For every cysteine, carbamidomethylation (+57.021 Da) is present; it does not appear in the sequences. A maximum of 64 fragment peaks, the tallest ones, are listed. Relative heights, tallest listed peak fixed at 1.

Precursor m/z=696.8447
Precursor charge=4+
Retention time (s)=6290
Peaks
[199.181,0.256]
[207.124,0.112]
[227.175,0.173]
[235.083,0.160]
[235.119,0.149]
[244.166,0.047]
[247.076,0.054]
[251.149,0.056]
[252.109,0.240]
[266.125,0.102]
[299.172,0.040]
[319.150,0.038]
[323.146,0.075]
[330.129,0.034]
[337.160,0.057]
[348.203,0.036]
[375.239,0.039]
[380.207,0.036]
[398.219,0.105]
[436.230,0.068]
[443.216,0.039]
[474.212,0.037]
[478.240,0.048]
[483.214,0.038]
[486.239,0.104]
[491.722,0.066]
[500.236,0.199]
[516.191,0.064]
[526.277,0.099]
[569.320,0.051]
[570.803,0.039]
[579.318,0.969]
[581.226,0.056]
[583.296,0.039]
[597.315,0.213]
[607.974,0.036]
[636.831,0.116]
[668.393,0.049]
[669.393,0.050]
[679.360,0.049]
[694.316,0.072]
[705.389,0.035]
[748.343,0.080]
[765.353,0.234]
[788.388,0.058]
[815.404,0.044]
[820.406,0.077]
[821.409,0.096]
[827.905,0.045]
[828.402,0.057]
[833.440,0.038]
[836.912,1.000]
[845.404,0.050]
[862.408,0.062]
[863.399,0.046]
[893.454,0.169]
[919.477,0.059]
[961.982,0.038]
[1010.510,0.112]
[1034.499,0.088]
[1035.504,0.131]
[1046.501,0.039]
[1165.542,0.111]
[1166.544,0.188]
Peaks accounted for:
375.239	y3 +TVR
833.440	y7
579.318	y10^2+ +PAR
636.831	y11^2+ +D
788.388	y14^2+ +TSD
836.912	y15^2+ +P
893.454	y16^2+ +L
961.982	y17^2+ +H
1010.510	y18^2+ +P
821.409	y22^3+
252.109	b2 +NH
323.146	b3 +A
581.226	b5 +EE
694.316	b6 +L
765.353	b7 +A
862.408	b8 +P
500.236	b9^2+ +H
570.803	y10-NH3^2+
827.905	y15-H2O^2+
828.402	y15-NH3^2+
235.083	b2-NH3
491.722	b9-NH3^2+
748.343	b14-NH3^2+
207.124	int PH-CO
235.119	int PH
251.149	int HL
330.129	int AEE
348.203	int PHL
443.216	int AEEL
516.191	int PTSDD
Proposed peptide: NHAEELAPHLPTSDDPARELSETVR
Confidence: 0.99
Close rivals: n/a
Theoretical neutral mass: 2783.3474 Da; Error: +0.8 ppm; Explained intensity: 63%; Bonds covered: 13 of 24; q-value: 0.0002; Protein's organism: Caenorhabditis elegans; Measured neutral mass: 2783.350 Da; Stretches of unproven order: N1-H2, T12-D14, P16-R18, E19-E22, T23-R25
Looks chimeric with: LLMDVDESQLTK/2 at m/z 696.36, with b2 227.175, y7 820.406, y8 919.477, y9 1034.499, y10 1165.542

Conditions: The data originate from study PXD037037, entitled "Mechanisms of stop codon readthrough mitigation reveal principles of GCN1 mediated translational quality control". Species listed for the study: Caenorhabditis elegans and Homo sapiens. Protease used: trypsin. The fragmentation method was HCD, and the measurements were made on Q Exactive HF.